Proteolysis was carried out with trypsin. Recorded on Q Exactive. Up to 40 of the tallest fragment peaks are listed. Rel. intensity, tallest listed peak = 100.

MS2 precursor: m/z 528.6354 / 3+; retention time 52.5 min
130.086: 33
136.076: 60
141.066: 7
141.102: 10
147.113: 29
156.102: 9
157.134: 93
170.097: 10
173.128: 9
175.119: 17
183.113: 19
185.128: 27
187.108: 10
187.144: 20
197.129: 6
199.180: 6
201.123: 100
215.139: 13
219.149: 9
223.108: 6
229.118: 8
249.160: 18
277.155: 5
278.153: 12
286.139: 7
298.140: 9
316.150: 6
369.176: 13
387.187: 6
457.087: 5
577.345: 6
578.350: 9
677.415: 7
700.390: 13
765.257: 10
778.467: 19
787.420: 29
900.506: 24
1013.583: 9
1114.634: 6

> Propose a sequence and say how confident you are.
AIADVTLLSGFHALR 0.99

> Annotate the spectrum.
y1 175.119, y6 700.390, y7 787.420, y8 900.506, y9 1013.583, y10 1114.634, b2 185.128, a2 157.134, ADV internal 286.139, DVT-H2O internal 298.140, DVT internal 316.150, ADVT internal 387.187

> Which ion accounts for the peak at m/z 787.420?
Peak m/z 787.420 -> y7: the last 7 residues (SGFHALR), charge 1+.